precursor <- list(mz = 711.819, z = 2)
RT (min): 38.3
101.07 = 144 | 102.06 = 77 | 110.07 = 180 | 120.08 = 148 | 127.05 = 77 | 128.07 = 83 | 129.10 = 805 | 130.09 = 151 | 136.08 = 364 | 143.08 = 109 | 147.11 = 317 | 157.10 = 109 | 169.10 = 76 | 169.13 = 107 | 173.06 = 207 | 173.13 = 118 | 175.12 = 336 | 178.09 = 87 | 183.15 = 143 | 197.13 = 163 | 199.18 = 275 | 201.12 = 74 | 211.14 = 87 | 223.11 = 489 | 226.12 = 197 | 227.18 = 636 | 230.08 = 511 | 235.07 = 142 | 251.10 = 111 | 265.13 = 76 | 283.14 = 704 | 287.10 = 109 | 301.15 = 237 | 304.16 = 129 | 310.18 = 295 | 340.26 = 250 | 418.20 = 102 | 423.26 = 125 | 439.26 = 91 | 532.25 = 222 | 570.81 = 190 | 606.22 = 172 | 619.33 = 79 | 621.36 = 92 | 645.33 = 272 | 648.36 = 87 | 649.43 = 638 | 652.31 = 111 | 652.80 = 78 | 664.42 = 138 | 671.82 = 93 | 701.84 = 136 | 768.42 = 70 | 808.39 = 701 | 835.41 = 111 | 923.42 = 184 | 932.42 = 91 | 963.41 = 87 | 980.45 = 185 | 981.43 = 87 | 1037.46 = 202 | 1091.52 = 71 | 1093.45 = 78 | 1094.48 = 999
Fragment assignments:
mz,ion
1094.48,y(10)
808.39,y(6)
230.08,b(3)
136.08,imm Y
175.12,y(1)
645.33,y(5)
532.25,y(4)
173.06,b(2)
1037.46,y(9)
980.45,y(8)
923.42,y(7)
304.16,y(2)
287.10,internal GGGN[+0.9840]
418.20,y(3)
963.41,y(8)-NH3
102.06,imm E
Ranking:
1. GDGVGGGN[+0.9840]YLNNER (prob. 0.90)
Molecular formula: C57H87N19O24; Theoretical neutral mass: 1421.6171 Da; Explained intensity: 34%; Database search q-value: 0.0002; Taxon: Drosophila melanogaster; Residues the ladder does not order: G1-D2

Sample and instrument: Taxonomy: Drosophila melanogaster. Proteolysis: trypsin. Run on Q Exactive, fragmented with HCD.